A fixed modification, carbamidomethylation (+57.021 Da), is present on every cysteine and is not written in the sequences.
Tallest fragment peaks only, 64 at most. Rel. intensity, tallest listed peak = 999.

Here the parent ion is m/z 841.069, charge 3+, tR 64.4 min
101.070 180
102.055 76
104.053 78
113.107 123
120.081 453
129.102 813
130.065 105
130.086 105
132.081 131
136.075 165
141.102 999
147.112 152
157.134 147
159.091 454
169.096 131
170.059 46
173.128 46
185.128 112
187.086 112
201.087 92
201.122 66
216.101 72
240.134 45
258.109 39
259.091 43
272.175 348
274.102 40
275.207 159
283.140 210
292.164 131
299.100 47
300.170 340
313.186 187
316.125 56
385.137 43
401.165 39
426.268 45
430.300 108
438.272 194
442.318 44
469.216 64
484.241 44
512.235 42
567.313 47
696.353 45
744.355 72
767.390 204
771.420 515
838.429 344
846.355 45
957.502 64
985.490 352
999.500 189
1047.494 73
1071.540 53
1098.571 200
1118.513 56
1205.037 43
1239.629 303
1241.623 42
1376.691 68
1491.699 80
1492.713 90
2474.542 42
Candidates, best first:
* IWESEGAEKDFMLFAAEEYKK | highly likely
Mods: none
Bond coverage: 12 of 20
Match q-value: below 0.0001
Order not fixed by the main ion series: I1-W2, E3-K9, F11-M12
Fragment ions:
imm(E): 102.055
imm(M): 104.053
imm(F): 120.081
y1-18: 129.102
y1-17: 130.086
imm(Y): 136.075
y1: 147.112
imm(W): 159.091
internal EGA: 258.109
a2: 272.175
internal SEG: 274.102
y2: 275.207
b2: 300.170
internal AAEE: 401.165
y3: 438.272
y8-18^2: 484.241
y4: 567.313
y5: 696.353
y6: 767.390
y7: 838.429
y8: 985.490
y9: 1098.571
y11: 1376.691
y12: 1491.699
y12 13C: 1492.713

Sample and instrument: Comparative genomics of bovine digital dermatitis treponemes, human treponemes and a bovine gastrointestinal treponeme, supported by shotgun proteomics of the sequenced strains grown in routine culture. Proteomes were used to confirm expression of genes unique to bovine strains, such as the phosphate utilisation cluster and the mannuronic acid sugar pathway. The sample: material: cell pellet. Protein digestion was performed with trypsin. The measurements were made on Q Exactive.